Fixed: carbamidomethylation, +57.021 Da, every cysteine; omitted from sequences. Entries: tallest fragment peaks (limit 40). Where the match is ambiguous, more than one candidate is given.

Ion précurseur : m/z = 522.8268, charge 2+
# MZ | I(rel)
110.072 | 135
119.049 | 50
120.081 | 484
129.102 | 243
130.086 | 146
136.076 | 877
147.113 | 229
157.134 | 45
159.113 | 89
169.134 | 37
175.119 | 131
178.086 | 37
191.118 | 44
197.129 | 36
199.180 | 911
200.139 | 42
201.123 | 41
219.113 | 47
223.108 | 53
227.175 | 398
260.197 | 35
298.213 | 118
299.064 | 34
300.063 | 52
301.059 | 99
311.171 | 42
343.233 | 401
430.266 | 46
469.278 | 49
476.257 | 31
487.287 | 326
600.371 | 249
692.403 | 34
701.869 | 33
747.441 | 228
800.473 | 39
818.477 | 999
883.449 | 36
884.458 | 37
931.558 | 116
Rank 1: IIAFIGSPVK, confident
Theoretical neutral mass: 1043.6379 Da
Error: +1.1 ppm
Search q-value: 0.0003
Precursor neutral mass: 1043.639 Da
Residues whose order the peaks leave open: P8-V9
Assignments: 818.477 = y8, 199.180 = a2, 120.081 = immonium F, 343.233 = y3, 227.175 = b2, 487.287 = y5, 600.371 = y6, 129.102 = y1-H2O, 147.113 = y1, 747.441 = y7, 130.086 = y1-NH3, 298.213 = b3, 931.558 = y9, 469.278 = y5-H2O, 219.113 = internal AF, 430.266 = y4, 191.118 = internal AF-CO, 800.473 = y8-H2O, 169.134 = internal PV-CO, 197.129 = internal PV

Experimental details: Protein cleavage by trypsin. Mass spectrometer used: Q Exactive.